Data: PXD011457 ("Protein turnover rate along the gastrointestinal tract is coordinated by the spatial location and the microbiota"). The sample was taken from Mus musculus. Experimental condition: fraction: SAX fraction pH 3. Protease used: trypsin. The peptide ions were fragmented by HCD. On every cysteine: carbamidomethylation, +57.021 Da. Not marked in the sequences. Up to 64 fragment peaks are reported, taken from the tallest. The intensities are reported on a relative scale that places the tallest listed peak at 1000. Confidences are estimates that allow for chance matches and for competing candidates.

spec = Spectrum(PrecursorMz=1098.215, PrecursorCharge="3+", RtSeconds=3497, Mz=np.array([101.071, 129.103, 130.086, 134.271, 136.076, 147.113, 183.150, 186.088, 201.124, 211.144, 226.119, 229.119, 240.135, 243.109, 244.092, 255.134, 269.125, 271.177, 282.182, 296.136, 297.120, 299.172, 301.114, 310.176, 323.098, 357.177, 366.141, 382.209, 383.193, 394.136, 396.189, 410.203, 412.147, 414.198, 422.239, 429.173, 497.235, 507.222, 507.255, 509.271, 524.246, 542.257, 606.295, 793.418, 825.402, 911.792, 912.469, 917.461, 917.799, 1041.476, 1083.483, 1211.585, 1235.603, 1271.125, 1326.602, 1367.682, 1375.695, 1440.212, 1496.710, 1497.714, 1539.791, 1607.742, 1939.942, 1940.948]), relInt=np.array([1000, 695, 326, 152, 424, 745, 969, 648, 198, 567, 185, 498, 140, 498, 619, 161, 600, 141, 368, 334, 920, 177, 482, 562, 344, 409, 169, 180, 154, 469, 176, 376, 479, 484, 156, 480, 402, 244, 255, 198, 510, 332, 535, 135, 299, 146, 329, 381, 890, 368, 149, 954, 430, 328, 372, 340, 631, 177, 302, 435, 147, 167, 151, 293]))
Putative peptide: LDQGGAPLAGTN(deam)KETTIQGLDGLSERCAQYK, 0.50 or LDQGGAPLAGTNKETTIQGLDGLSERCAQYK via the M+1 peak, 0.25 or something else, 0.25
A deamidated peptide is hard to tell from a heavier isotope of the unmodified one.
Measured neutral mass: 3291.623 Da
Peaks accounted for (first sequence):
101.071,imm. Q
1211.585,y10
147.113,y1
129.103,y1-18
186.088,GGA internal
310.176,y2
606.295,y10(2+)
524.246,b6-18
243.109,QGG internal
229.119,b2
414.198,b4
301.114,DQG internal
1497.714,y13 M+1
1235.603,y22(2+)
136.076,imm. Y
357.177,b3
1326.602,y11
282.182,APL internal
1041.476,y8
1367.682,y25-17(2+)
542.257,b6
1271.125,y23(2+)
130.086,y1-17
1496.710,y13
825.402,y6
1940.948,y17 M+1
509.271,y4
201.124,a2
226.119,GAP internal
1440.212,y27(2+)
299.172,IQG internal
396.189,b4-18
1607.742,y14-17
1939.942,y17